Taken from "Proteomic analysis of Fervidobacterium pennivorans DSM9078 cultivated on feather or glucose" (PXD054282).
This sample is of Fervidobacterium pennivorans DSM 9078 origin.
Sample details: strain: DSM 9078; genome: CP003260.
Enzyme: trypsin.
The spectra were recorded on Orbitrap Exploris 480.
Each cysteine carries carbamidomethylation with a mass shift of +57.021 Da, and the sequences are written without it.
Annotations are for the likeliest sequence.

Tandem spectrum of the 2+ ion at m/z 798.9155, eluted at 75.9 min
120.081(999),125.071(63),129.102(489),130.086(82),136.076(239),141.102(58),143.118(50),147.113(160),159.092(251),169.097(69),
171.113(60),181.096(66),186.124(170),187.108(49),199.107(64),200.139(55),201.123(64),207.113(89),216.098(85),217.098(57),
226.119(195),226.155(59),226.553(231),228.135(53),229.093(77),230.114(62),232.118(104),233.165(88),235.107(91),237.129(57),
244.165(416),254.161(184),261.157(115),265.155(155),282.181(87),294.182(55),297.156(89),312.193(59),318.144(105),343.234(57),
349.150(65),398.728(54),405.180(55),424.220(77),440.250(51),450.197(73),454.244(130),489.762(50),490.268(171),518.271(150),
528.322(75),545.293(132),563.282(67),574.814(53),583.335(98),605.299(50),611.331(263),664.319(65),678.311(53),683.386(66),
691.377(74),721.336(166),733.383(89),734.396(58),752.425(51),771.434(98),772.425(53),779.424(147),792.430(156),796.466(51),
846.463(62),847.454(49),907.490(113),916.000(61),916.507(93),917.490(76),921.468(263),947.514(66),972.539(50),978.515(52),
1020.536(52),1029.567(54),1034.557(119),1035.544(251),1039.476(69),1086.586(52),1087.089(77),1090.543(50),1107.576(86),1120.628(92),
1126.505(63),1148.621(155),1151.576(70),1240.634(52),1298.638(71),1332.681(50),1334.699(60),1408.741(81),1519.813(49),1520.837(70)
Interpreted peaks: y2 265.155, y4 490.268, y5 605.299, y6 733.383, y7 846.463, y8 947.514, y9 1034.557, b2 235.107, b4 450.197, b5 563.282, b10 1107.576, b12 1332.681, b2-H2O 217.098, b3-H2O 318.144, b10-NH3 1090.543, b10-H2O++ 545.293, a2 207.113, int(TLK) 343.234, Imm-F 120.081
Match: FSTNLSTLKDPQFV
Confidence in the match: 99%
Chemical formula: C73H113N17O23; Calculated mass: 1595.8195 Da; Mass error: -1.9 ppm; Share of listed intensity explained: 24%; Cleavages seen: 9 of 13; Protein match: Fervidolysin (fls, Q93LQ6); Location: 590-603; Species: Fervidobacterium pennivorans; Observed mass: 1595.816 Da